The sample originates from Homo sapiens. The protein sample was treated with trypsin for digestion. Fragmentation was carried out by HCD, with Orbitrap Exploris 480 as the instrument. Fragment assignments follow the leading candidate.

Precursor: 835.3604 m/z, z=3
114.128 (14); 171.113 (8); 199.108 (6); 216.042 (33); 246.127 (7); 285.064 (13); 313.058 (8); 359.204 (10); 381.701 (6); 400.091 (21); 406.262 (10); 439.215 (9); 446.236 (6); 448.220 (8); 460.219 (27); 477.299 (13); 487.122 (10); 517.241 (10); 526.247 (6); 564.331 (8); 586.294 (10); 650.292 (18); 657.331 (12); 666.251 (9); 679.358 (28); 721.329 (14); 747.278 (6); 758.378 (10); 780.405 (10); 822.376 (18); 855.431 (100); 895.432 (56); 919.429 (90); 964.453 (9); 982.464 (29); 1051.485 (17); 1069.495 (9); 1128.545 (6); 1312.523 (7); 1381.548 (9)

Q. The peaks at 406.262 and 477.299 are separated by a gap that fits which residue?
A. Here the gap is 71.037, a match for alanine (A) with its residue mass of 71.037.

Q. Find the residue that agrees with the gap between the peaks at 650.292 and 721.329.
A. Between the peaks lies a gap of 71.037, matching alanine (A), for which the residue mass is 71.037.

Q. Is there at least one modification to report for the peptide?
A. Yes. To be listed: a TMTpro tag on the N-terminus, phosphorylation on Y9, carbamidomethylation on C10 and oxidation on M16.

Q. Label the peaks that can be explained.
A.
* 359.204 = y(3) +PSR
* 446.236 = y(4) +S
* 650.292 = y(6) +GM[Oxidation]
* 721.329 = y(7) +A
* 822.376 = y(8) +T
* 919.429 = y(9) +P
* 460.219 = y(9) 2+
* 406.262 = b(1) +[TMTpro]-T
* 477.299 = b(2) +A
* 564.331 = b(3) +S
* 679.358 = b(4) +D
* 780.405 = b(5) +T
* 895.432 = b(6) +D
* 982.464 = b(7) +S
* 1069.495 = b(8) +S
* 1312.523 = b(9) +Y[Phospho]
* 586.294 = y(6)-CH4SO
* 657.331 = y(7)-CH4SO
* 758.378 = y(8)-CH4SO
* 855.431 = y(9)-CH4SO
* 1128.545 = y(11)-CH4SO
* 964.453 = b(7)-H2O
* 1051.485 = b(8)-H2O
* 171.113 = int PT-CO
* 199.108 = int PT
* 216.042 = Imm-Y(ph)

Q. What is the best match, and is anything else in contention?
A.
1) [TMTpro]-TASDTDSSY[Phospho]C[Carbamidomethyl]IPTAGM[Oxidation]SPSR - very likely

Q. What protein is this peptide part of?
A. GRB2-associated-binding protein 1 (GAB1, Q13480), residues 365 to 384.

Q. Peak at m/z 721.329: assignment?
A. It is y(7) at m/z 721.329: the last 7 residues (AGMSPSR), charge 1+.